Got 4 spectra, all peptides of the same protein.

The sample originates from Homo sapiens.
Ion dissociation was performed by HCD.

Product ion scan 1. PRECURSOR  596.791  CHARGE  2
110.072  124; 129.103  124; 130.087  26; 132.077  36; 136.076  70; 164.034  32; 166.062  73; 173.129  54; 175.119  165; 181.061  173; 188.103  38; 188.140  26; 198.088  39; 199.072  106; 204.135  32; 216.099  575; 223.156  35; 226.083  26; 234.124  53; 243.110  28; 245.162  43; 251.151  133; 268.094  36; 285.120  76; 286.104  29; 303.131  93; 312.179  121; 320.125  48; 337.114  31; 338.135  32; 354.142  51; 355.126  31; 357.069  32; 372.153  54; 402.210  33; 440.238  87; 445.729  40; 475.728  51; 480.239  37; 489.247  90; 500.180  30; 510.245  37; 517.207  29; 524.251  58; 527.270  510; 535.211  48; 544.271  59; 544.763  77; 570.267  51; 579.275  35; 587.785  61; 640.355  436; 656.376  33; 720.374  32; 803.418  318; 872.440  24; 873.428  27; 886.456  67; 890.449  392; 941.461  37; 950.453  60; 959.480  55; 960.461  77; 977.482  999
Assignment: SQSSYLSQHR (0.99)
What each peak is:
- y8, 977.482
- b2, 216.099
- y4, 527.270
- y5, 640.355
- y7, 890.449
- y6, 803.418
- y1, 175.119
- imm(H), 110.072
- y2, 312.179
- b2-17, 199.072
- b3, 303.131
- y8(2+), 489.247
- y3, 440.238
- y8-17, 960.461
- y9-17(2+), 544.763
- b3-18, 285.120
- imm(Y), 136.076
- precursor-18(2+), 587.785
- y9-18(2+), 544.271
- y8-18, 959.480
- b4-18, 372.153
- SSY-18 internal, 320.125
- y7(2+), 445.729
- b2-18, 198.088
- a2, 188.103
- y4-17, 510.245
- y8-18(2+), 480.239
- y6(2+), 402.210
- SSY internal, 338.135
- b3-17, 286.104
- y7-17, 873.428
- y7-18, 872.440

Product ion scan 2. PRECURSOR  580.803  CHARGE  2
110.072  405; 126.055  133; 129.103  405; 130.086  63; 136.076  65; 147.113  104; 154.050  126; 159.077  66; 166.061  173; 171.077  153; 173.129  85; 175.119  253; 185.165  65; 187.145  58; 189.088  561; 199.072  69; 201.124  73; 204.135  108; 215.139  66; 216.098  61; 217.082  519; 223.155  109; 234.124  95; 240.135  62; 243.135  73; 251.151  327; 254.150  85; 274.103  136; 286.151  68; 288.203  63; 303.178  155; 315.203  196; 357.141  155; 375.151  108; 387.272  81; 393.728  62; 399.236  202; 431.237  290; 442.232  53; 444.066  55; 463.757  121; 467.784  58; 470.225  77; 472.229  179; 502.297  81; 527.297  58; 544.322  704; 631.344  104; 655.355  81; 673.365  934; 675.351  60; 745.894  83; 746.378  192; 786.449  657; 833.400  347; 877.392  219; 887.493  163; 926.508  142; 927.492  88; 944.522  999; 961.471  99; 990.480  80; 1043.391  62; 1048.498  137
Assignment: SEGTLELQQR (0.99)
What each peak is:
- y8, 944.522
- y5, 673.365
- y4, 544.322
- y6, 786.449
- a2, 189.088
- b2, 217.082
- y3, 431.237
- y1, 175.119
- y7, 887.493
- y2, 303.178
- b4-18, 357.141
- y8-18, 926.508
- b3, 274.103
- y8-18(2+), 463.757
- b4, 375.151
- y8-17, 927.492
- y5-18, 655.355
- b5-18, 470.225
- LE internal, 243.135
- b2-18, 199.072
- y2-17, 286.151
- TL internal, 215.139
- GT internal, 159.077
- y6(2+), 393.728
- TL-28 internal, 187.145
- y4-17, 527.297

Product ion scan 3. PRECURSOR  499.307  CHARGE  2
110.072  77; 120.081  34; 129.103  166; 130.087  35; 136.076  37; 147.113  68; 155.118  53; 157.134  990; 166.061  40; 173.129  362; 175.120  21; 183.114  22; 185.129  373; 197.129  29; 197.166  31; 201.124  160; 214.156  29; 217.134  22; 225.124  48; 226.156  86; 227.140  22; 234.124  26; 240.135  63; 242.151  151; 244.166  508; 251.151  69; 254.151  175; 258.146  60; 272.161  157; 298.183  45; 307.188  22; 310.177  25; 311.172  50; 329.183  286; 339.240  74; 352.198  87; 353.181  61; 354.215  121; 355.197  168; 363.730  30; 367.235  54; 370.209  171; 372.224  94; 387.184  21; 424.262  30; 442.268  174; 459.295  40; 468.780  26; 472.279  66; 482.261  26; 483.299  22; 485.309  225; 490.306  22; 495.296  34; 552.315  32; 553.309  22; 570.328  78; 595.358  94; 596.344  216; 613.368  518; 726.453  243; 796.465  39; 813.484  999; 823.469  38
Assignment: ALSIQLQPK (0.99)
What each peak is:
- y7, 813.484
- a2, 157.134
- y5, 613.368
- y2, 244.166
- b2, 185.129
- LS-28 internal, 173.129
- SIQ internal, 329.183
- y6, 726.453
- y4, 485.309
- y5-17, 596.344
- b3-18, 254.151
- LSIQ internal, 442.268
- QLQ internal, 370.209
- y3-17, 355.197
- y1-18, 129.103
- LS internal, 201.124
- b3, 272.161
- IQ internal, 242.151
- y3-18, 354.215
- y3, 372.224
- y2-18, 226.156
- y1, 147.113
- b4-18, 367.235
- SIQ-18 internal, 311.172
- y7-17, 796.465
- y1-17, 130.087
- b5-18, 495.296
- y6(2+), 363.730
- IQ-28 internal, 214.156
- LS-18 internal, 183.114
- y2-17, 227.140
- precursor-18(2+), 490.306
- y5(2+), 307.188

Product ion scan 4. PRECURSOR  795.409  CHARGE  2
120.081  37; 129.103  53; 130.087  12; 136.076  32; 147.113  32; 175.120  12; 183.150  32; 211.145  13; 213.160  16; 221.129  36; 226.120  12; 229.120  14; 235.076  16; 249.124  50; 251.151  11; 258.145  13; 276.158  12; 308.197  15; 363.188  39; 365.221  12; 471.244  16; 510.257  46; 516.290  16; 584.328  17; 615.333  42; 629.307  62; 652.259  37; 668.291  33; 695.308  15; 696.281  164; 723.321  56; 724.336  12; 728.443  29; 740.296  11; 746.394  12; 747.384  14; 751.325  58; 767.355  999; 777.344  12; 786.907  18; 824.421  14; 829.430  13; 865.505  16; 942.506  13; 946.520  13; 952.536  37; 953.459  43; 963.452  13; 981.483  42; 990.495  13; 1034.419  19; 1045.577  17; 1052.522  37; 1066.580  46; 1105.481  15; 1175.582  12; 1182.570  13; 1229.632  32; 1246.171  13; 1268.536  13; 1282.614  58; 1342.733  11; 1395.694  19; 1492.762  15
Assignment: PPITEVESQVFSEK (0.99)
What each peak is:
- y11, 1282.614
- y1-18, 129.103
- y4, 510.257
- y8, 953.459
- b9, 981.483
- y3, 363.188
- imm(F), 120.081
- y9, 1052.522
- y1, 147.113
- y12, 1395.694
- precursor-17(2+), 786.907
- y13, 1492.762
- b3, 308.197
- y7, 824.421
- y2-18, 258.145
- y1-17, 130.087
- y2, 276.158

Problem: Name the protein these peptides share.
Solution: Zinc finger protein 232 (ZNF232, Q9UNY5).

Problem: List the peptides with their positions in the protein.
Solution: ALSIQLQPK (192-200), PPITEVESQVFSEK (235-248), SEGTLELQQR (260-269), SQSSYLSQHR (397-406).

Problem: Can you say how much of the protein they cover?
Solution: Together they cover 43 out of 444 residues (10%).